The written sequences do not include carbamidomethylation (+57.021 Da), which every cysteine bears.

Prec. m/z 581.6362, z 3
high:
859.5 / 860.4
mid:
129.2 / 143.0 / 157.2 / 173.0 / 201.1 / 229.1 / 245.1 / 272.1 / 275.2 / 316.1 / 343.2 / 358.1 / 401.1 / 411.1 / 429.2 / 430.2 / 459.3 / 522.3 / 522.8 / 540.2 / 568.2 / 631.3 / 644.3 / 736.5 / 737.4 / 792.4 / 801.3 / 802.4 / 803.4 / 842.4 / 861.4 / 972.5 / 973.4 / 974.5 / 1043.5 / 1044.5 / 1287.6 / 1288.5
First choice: AAEAIDEALGGNGDALKK - secure, 99%
Mods: none; Formula: C73H123N21O28; Theoretical neutral mass: 1741.8846 Da; Mass error: +1.2 ppm; Protein's organism: Trichodesmium erythraeum
Fragment annotation: 143.0 -> b2; 272.1 -> b3; 275.2 -> y2; 316.1 -> y6^2+; 343.2 -> b4; 459.3 -> y4; 522.8 -> y11^2+; 631.3 -> y6; 644.3 -> y13^2+; 736.5 -> y15^2+; 792.4 -> y16-17^2+ or y16-18^2+; 801.3 -> y16^2+; 802.4 -> y8; 842.4 -> y9-17; 859.5 -> y9; 972.5 -> y10; 973.4 -> y10 iso1; 1043.5 -> y11; 1287.6 -> y13

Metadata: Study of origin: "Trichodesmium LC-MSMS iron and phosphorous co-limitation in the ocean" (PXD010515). The sample comes from Trichodesmium erythraeum IMS101. Experimental condition: strain: IMS101. Protease for the digest: trypsin. Spectra from Orbitrap Fusion. Fragments were measured at unit resolution, so match them within 0.5 m/z.